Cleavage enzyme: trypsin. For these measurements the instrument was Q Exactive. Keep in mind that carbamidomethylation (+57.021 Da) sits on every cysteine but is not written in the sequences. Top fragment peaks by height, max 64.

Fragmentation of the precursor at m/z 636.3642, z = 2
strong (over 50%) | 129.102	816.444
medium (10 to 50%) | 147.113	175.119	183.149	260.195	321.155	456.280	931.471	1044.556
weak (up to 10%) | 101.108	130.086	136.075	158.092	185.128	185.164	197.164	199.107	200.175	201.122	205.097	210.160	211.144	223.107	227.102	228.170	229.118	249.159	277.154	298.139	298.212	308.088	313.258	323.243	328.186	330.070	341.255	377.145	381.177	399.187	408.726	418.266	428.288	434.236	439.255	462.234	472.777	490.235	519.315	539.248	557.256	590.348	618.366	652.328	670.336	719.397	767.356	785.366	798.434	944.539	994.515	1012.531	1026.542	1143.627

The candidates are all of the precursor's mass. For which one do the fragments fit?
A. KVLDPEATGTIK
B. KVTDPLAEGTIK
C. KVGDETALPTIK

KVLDPEATGTIK (A). How many b and y ions match? 15 for A, 7 for B and 6 for C.

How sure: high
Peak identities: {"a1": 101.108, "y1-H2O": 129.102, "y1-NH3": 130.086, "y1": 147.113, "int PE-CO": 199.107, "a2": 200.175, "int LD-CO": 201.122, "b2-H2O": 210.160, "b2-NH3": 211.144, "int PE": 227.102, "b2": 228.170, "int LD": 229.118, "y2": 260.195, "int PEA": 298.139, "a3": 313.258, "b3-H2O": 323.243, "int VLD": 328.186, "b3": 341.255, "int PEAT": 399.187, "y8^2": 408.726, "y4": 418.266, "a4": 428.288, "b4-NH3": 439.255, "b4": 456.280, "y5": 519.315, "int PEATGT": 557.256, "y6": 590.348, "y7": 719.397, "y8-H2O": 798.434, "y8": 816.444, "y9": 931.471, "b10-H2O": 994.515, "b10": 1012.531, "y10-H2O": 1026.542, "y10": 1044.556, "y11": 1143.627}